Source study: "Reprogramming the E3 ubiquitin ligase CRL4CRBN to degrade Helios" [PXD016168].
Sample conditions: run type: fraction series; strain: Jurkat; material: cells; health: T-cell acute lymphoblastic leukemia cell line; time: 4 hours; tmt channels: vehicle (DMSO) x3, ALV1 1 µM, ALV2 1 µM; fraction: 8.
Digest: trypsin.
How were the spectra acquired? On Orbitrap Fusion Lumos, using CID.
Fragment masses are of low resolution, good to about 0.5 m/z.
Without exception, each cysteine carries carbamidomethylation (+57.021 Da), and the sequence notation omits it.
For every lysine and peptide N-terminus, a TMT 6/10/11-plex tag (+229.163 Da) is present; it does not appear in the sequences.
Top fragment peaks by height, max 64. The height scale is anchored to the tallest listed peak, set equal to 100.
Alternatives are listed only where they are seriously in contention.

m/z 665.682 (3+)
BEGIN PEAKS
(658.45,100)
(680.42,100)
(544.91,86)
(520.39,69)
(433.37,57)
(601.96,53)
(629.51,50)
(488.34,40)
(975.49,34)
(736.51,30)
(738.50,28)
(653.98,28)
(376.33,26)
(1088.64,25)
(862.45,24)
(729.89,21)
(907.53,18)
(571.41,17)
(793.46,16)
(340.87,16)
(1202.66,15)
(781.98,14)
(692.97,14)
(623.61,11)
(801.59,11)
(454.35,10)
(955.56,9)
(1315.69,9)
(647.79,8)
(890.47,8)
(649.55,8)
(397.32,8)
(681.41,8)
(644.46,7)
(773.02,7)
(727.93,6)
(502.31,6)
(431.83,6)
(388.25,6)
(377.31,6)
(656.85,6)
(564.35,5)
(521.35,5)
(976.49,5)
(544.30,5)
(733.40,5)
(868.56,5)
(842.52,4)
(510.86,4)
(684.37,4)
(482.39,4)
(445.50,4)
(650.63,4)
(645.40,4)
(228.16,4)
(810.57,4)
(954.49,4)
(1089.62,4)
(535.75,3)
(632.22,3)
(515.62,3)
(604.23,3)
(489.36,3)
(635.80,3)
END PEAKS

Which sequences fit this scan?
ENMEELLNLCSGK
Posterior probability: 99%

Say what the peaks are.
  340.87 y4^2+
  376.33 y1
  377.31 y1 M+1
  397.32 y5^2+
  433.37 y2
  454.35 y6^2+
  488.34 b6^2+
  510.86 y7^2+
  520.39 y3
  521.35 y3 M+1
  544.91 b7^2+
  601.96 b8^2+
  604.23 b3
  649.55 b9-H2O^2+
  658.45 b9^2+
  680.42 y4
  681.41 y4 M+1
  733.40 b4
  738.50 b10^2+
  773.02 b11-H2O^2+
  781.98 b11^2+
  793.46 y5
  801.59 b12-H2O^2+
  862.45 b5
  890.47 y6-NH3
  907.53 y6
  975.49 b6
  976.49 b6 M+1
  1088.64 b7
  1089.62 b7 M+1
  1202.66 b8
  1315.69 b9

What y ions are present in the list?
y1, y2, y3, y4, y5, y6 and y7.